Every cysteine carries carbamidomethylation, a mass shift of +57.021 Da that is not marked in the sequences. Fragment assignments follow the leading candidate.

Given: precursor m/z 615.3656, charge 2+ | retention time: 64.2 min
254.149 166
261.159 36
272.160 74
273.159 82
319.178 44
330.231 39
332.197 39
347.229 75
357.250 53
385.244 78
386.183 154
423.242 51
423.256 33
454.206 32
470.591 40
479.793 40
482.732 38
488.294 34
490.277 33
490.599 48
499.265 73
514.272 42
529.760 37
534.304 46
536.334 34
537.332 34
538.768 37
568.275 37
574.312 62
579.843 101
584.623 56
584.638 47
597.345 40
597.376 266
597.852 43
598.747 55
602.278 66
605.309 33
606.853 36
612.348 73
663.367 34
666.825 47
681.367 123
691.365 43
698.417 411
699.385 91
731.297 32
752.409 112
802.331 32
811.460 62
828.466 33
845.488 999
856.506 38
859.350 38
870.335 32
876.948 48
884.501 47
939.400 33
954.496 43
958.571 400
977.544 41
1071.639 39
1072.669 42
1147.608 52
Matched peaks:
347.229 y3
597.376 y5
698.417 y6
845.488 y7
423.242 y7^2+
958.571 y8
479.793 y8^2+
1071.639 y9
536.334 y9^2+
579.843 y10^2+
272.160 b3
385.244 b4
828.466 y7-17
254.149 b3-18
752.409 b7-18
357.250 a4
606.853 precursor-17^2+
261.159 int(IF)
386.183 int(FTH)
499.265 int(IFTH)
Candidates:
#1 ASIIFTHISLK	firm
PTMs: none | Formula: C58H96N14O15 | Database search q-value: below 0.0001 | Order taken from the database: H7-I8, S9-K11

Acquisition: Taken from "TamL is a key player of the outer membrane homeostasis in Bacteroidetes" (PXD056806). The sample analysed here came from Flavobacterium johnsoniae. Experimental condition: medium: CYE medium. Peptides were generated by digestion with trypsin. Instrument = timsTOF Pro.